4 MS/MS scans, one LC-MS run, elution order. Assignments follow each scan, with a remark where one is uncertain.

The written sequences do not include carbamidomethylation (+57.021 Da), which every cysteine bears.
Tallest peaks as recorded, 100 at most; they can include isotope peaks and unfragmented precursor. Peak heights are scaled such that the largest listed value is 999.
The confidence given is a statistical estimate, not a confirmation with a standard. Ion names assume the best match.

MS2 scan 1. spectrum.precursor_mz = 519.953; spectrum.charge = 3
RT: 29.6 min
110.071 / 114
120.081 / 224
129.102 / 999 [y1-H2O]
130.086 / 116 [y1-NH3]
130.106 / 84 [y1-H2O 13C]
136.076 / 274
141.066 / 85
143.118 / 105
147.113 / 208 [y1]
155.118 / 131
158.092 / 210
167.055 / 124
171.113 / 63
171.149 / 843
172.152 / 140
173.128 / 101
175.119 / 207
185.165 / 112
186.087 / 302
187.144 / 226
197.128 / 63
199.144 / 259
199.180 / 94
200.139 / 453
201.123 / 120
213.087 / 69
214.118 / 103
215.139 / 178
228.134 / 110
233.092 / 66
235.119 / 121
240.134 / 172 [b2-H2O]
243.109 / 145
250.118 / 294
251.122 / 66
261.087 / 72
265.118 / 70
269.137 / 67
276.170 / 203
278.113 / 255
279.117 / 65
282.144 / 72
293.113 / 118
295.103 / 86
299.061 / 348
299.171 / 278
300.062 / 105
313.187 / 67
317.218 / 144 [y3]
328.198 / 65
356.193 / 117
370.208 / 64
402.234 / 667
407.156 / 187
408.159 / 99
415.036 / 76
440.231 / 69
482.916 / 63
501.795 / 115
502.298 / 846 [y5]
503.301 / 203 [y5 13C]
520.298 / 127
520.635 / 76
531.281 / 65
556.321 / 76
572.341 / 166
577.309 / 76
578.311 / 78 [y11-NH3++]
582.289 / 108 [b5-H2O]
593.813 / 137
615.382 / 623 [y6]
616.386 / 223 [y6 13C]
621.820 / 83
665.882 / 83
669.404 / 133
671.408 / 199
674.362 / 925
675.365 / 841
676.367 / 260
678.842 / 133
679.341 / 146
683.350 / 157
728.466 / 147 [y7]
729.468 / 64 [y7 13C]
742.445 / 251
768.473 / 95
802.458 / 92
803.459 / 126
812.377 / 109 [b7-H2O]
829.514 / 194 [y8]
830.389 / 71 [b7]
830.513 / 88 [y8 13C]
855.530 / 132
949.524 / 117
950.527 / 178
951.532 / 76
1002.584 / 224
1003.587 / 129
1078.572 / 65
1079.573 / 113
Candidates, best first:
1. EKQN[Deamidated]VETLIGQGIK	tentative, 50%
2. EKQ[Deamidated]NVETLIGQGIK	tentative, 45%
Positional isomers that this scan does not fully resolve.

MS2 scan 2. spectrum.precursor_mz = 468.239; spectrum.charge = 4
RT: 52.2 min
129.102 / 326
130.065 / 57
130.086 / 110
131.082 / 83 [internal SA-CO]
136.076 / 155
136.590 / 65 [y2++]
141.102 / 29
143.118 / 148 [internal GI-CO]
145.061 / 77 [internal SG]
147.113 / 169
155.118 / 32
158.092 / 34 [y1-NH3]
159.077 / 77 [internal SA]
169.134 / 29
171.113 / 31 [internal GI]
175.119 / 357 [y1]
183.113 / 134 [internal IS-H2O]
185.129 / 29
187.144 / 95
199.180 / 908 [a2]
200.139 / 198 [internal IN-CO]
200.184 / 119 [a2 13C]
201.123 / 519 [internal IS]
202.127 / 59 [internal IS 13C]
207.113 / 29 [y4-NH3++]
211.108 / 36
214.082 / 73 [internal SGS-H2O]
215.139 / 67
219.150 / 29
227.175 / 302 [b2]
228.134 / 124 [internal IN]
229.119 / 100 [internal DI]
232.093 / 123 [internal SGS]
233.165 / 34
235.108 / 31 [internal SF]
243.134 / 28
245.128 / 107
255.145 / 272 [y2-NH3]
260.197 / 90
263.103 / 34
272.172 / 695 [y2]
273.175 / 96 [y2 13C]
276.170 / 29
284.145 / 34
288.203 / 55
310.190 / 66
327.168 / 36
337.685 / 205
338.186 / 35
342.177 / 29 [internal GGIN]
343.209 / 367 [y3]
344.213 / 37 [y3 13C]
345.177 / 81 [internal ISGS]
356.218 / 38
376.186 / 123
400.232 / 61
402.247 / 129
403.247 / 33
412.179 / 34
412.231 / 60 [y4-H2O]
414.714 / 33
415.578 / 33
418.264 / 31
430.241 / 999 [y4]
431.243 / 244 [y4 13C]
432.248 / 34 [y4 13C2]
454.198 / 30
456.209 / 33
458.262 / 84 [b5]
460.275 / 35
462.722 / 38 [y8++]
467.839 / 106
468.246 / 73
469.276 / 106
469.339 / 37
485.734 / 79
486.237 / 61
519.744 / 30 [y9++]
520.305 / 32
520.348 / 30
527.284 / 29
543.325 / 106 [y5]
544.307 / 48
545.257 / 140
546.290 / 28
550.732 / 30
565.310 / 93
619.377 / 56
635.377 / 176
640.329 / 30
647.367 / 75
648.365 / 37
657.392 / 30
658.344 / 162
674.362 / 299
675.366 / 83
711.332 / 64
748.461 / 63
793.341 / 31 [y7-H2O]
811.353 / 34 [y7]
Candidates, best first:
1. LISGSFGGINLEDISAPR, carrying an aluminium ion in place of three protons (+23.958 Da) at an undetermined site	leaning, 75%
2. LLSGSFGGINLEDISAPR with an aluminium ion in place of three protons (+23.958 Da); the site is not settled	doubtful, 15%
Leucine and isoleucine cannot be told apart here.

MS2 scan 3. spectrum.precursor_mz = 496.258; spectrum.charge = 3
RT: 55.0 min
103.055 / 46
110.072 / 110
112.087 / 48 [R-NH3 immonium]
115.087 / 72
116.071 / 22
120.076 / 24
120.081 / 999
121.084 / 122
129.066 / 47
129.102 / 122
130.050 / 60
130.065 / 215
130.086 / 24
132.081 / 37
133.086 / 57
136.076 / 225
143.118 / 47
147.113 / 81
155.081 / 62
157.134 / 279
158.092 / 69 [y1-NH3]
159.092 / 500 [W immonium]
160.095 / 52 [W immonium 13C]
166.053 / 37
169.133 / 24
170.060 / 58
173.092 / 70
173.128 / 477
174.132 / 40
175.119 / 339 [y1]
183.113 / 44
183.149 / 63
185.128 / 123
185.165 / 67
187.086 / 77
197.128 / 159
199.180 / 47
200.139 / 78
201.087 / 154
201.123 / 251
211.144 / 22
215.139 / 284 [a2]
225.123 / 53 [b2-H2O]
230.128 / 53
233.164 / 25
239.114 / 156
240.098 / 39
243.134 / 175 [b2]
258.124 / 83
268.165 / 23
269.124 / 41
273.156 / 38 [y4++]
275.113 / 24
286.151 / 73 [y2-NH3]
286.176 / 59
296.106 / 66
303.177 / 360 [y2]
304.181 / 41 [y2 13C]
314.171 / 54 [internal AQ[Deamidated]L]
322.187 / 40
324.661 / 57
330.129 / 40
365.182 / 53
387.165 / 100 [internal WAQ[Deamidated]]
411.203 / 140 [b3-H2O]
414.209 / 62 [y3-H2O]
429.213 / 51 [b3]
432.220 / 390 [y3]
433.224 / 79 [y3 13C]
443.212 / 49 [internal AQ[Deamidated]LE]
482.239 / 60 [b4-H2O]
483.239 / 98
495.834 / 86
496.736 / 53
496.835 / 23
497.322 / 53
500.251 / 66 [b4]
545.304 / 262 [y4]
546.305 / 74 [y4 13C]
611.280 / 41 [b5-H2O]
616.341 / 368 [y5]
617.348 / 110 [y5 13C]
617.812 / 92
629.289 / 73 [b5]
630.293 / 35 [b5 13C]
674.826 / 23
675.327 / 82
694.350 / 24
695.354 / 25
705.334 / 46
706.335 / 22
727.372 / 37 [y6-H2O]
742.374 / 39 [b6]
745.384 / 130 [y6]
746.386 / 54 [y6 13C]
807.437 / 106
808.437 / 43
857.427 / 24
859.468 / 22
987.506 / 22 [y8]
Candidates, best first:
1. ELWAQ[Deamidated]LEALEQR	confident, 99%
Explained intensity: 42%
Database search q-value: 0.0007

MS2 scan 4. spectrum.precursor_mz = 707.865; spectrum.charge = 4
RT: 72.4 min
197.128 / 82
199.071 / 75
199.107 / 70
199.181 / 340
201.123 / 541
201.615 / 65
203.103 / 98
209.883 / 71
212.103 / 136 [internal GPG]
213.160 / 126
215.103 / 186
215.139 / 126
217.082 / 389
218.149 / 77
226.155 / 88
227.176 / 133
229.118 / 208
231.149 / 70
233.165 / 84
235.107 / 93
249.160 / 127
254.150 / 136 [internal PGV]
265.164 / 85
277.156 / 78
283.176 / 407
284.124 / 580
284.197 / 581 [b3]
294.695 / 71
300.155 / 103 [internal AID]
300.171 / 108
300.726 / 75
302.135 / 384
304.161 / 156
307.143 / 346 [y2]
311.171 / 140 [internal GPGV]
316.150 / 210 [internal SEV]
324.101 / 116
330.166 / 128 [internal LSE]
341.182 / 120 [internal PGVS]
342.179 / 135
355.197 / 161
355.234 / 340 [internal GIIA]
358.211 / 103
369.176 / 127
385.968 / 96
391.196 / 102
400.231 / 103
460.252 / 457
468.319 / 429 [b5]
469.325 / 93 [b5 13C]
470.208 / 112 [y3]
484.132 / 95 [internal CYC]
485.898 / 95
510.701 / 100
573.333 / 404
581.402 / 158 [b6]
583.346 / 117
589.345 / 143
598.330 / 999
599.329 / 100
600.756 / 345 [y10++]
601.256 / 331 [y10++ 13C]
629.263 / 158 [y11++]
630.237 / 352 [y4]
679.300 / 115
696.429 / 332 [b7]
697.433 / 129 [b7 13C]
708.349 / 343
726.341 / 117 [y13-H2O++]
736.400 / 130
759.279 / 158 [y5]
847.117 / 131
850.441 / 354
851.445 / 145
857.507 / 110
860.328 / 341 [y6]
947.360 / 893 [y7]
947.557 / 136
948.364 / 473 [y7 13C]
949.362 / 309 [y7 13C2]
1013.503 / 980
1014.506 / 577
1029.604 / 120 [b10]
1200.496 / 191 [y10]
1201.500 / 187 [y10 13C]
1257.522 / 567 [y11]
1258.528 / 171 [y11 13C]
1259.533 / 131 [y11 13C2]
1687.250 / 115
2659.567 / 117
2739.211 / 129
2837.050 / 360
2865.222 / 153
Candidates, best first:
1. LGIIAIDIYGLSEVIGPGVSTECYCK via the M+1 peak	confident, 98%
Explained intensity: 41%
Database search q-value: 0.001

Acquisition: The sample: organism: SEM1b microbial consortium (Ruminiclostridium thermocellum, Coprothermobacter proteolyticus, Methanothermobacter thermautotrophicus and others); material: cells from culture; medium: spruce cellulose medium; time: 23 h. The digestion used trypsin. Note that the data were acquired on Q Exactive with HCD fragmentation.